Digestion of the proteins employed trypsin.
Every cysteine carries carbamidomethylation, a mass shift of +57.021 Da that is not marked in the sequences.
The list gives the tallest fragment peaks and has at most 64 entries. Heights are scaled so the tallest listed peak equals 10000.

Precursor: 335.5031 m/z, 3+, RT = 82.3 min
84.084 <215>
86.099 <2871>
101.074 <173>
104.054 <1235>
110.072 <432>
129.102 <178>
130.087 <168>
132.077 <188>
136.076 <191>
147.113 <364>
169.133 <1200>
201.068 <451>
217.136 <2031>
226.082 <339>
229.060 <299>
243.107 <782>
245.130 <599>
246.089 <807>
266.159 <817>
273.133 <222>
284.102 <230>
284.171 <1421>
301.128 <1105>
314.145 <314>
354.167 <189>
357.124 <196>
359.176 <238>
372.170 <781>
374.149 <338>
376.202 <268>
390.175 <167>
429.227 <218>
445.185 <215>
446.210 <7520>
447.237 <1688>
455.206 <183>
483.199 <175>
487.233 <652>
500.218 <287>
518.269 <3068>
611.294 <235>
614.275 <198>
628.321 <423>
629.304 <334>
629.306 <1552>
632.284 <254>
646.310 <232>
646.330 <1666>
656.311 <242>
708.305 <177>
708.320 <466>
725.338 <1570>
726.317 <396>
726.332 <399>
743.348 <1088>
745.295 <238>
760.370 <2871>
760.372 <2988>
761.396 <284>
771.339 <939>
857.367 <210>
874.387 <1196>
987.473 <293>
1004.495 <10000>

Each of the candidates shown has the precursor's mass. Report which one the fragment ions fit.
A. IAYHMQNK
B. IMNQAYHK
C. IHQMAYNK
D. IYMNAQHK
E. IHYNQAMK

Choice B, IMNQAYHK.

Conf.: 0.99
Fragment ions: y1 147.113, y2 284.171, y3 447.237, y4 518.269, y5 646.330, y6 760.372, y7++ 446.210, b2 245.130, b3 359.176, b4 487.233, y1-H2O 129.102, y1-NH3 130.087, y2-H2O 266.159, y5-NH3 629.304, y6-NH3 743.348, y7-NH3 874.387, a2 217.136, precursor 1004.495, int NQ 243.107, int MN 246.089, int YH-CO 273.133, int YH 301.128, int NQA 314.145, int MNQ 374.149, int MNQA 445.185, imm M 104.054, imm H 110.072, imm Y 136.076